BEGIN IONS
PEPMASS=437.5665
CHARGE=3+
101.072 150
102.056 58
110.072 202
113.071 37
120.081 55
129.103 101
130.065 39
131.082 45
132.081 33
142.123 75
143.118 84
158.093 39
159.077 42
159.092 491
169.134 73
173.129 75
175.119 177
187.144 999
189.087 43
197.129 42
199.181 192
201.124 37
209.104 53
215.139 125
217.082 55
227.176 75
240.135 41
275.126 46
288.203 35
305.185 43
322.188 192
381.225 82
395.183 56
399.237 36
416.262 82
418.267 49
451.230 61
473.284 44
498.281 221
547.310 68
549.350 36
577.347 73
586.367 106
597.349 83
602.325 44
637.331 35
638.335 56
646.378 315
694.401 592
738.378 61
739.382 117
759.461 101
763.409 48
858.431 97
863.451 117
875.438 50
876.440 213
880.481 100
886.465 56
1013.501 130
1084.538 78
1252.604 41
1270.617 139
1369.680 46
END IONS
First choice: TISEWPVSVHR, probability 99%
Modifications: none
Monoisotopic mass: 1309.6779 Da
Intensity explained: 48%
Cleavages seen: 6 of 10
Protein's organism: Trypanosoma brucei
Neutral mass: 1309.678 Da
Residues whose order the peaks leave open: T1-I2, S3-E4, S8-H10
Assignments: [(175.119, "y1"), (498.281, "y4"), (597.349, "y5"), (694.401, "y6"), (880.481, "y7"), (215.139, "b2"), (158.093, "y1-NH3"), (863.451, "y7-NH3"), (197.129, "b2-H2O"), (187.144, "a2"), (173.129, "int IS-CO"), (189.087, "int SE-CO"), (201.124, "int IS"), (217.082, "int SE"), (102.056, "E immonium"), (110.072, "H immonium"), (159.092, "W immonium")]

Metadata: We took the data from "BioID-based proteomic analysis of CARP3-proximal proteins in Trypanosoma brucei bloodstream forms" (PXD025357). The material is from Trypanosoma brucei. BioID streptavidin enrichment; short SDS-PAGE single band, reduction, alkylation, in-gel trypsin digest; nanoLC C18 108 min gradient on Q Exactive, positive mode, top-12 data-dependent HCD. Experimental condition: material: cells; time: bloodstream form. The enzyme used for digestion was trypsin. Analysis was carried out on Q Exactive. Where isotope peaks gave a fragment's charge, it was converted to its singly charged m/z.